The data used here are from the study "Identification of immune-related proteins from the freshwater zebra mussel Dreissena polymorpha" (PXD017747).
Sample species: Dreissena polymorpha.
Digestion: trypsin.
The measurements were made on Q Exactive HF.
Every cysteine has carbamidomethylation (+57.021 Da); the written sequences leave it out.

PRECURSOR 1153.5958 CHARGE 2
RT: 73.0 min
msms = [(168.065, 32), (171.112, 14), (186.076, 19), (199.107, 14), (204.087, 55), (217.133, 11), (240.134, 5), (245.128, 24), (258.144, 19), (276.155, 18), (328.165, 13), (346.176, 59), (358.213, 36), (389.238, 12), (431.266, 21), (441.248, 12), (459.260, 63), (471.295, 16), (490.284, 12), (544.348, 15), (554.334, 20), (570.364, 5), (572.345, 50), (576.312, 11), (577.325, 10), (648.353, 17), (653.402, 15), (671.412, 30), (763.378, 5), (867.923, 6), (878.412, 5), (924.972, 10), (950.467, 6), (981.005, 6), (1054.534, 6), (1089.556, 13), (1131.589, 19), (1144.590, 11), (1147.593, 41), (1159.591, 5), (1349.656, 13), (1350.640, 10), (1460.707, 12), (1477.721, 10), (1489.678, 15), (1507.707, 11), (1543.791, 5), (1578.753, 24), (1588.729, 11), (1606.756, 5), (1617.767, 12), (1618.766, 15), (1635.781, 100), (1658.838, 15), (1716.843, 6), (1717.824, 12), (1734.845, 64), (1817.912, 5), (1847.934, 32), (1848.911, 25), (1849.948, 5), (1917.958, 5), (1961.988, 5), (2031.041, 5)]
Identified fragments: 276.155 = y2; 389.238 = y3; 490.284 = y4; 577.325 = y5; 648.353 = y6; 763.378 = y7; 878.412 = y8; 1147.593 = y10; 1349.656 = y12; 1477.721 = y13; 1578.753 = y14; 1635.781 = y15; 1734.845 = y16; 867.923 = y16^2+; 1847.934 = y17; 981.005 = y18^2+; 1054.534 = y19^2+; 199.107 = b2; 346.176 = b3; 459.260 = b4; 572.345 = b5; 671.412 = b6; 1159.591 = b11; 1543.791 = b14; 1658.838 = b15; 1917.958 = b18; 2031.041 = b19; 258.144 = y2-H2O; 1617.767 = y15-H2O; 1618.766 = y15-NH3; 1716.843 = y16-H2O; 1717.824 = y16-NH3; 328.165 = b3-H2O; 441.248 = b4-H2O; 554.334 = b5-H2O; 653.402 = b6-H2O; 950.467 = b18-H2O^2+; 171.112 = a2; 431.266 = a4; 544.348 = a5; 1144.590 = parent-H2O^2+; 217.133 = PF-CO internal; 245.128 = PF internal; 358.213 = PFL internal; 471.295 = PFLL internal; 570.364 = PFLLV internal
Possible sequences:
1. TPFLLVGTQSDLRDDASTIEK	firm
Molecular formula: C100H164N26O36; Mass error: -1.3 ppm; Matched intensity: 77%; Bonds covered: 16 of 20; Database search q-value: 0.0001; Species: Dreissena polymorpha